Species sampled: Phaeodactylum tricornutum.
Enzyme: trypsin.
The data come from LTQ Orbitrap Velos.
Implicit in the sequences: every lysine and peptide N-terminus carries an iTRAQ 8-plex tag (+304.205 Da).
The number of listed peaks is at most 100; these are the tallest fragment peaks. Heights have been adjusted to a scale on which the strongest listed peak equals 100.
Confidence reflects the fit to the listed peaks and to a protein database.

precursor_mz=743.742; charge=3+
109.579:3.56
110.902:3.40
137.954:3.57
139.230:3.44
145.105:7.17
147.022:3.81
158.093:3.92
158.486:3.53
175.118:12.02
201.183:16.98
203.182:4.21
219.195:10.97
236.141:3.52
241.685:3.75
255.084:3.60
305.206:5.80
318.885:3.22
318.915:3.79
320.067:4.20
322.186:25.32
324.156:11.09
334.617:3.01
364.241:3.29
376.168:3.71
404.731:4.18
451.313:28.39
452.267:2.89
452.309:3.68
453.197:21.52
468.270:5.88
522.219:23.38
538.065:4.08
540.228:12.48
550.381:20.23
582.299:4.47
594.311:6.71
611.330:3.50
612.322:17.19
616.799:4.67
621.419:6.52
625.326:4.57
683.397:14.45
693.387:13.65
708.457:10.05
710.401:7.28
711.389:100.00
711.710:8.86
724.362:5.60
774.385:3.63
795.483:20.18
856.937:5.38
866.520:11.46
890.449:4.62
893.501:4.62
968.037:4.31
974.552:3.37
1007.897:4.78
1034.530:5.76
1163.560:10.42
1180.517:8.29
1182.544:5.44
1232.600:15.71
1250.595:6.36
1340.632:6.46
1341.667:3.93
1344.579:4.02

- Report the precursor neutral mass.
  The calculation (m/z − 1.00728) × 3 returns 2228.204 Da.

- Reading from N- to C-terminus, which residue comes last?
  Lysine, symbol K.

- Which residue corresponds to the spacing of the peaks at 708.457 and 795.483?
  Gap of 87.026 observed, consistent with residue mass 87.032 for serine (S).

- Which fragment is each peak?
  y(1) at 451.31, y(2) at 550.38, y(3) at 621.42, y(4) at 708.46, y(5) at 795.48, y(6) at 866.52, b(1) at 468.27, b(3) at 612.32, b(4) at 711.39, b(7) at 1034.53, b(8) at 1163.56, b(9) at 1250.60, b(3)-H2O at 594.31, b(4)-H2O at 693.39, b(9)-H2O at 1232.60, a(4) at 683.40, internal PPEES at 540.23

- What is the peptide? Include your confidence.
  YGSVPPEESLASSAVK
Reliability: firm

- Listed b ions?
  b1, b3, b4, b7, b8 and b9.